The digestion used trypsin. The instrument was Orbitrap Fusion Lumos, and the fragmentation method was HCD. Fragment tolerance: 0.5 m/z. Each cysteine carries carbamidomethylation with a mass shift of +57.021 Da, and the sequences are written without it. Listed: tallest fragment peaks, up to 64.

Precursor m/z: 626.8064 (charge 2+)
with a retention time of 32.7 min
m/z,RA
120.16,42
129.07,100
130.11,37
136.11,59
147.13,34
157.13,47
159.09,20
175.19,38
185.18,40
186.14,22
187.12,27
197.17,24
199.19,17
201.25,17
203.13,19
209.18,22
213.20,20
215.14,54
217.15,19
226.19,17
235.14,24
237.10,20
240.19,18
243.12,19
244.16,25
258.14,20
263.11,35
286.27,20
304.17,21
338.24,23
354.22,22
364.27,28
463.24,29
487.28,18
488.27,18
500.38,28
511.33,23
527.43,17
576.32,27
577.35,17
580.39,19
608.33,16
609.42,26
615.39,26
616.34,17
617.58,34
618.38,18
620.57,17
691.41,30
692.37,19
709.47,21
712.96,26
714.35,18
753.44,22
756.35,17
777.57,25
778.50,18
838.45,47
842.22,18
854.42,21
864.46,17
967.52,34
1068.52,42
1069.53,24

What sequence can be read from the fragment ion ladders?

Precursor at m/z 626.8064 and 2+, hence neutral mass 1251.598 Da.

y ions in order from the C-terminus, measured from water plus a proton (19.018):
y1 175.19: +156.17 = R
y2 338.24: +163.05 = Y
y4 580.39: +242.15 = a gap that could be E + L/I, or K/Q + N
y5 709.47: +129.08 = E
y6 838.45: +128.98 = E
y7 967.52: +129.07 = E
y8 1068.52: +101.00 = T
Remaining mass between the last y ion and MH+: 184.09 = a gap that could be A + L/I, or P + S

b series | from N-terminus | start H+ (1.007):
b2 185.18: +184.17 = a gap that could be A + L/I, or P + S
b3 286.27: +101.09 = T

So far the sequence reads (184.17 Da)TEEE(242.15 Da)YR, with masses in place of the unread parts.

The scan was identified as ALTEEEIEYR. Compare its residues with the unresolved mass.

Gap 184.17 -> AL (184.121)
Gap 242.15 -> IE (242.127)
Total: 1251.598 Da calculated, 1251.598 Da from the precursor.

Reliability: 99%
Labelled peaks:
136.11,immonium Y
157.13,a2
838.45,y6
1068.52,y8
185.18,b2
175.19,y1
617.58,parent-H2O++
967.52,y7
691.41,y5-H2O
1069.53,y8 13C
338.24,y2
709.47,y5
286.27,b3
258.14,a3
580.39,y4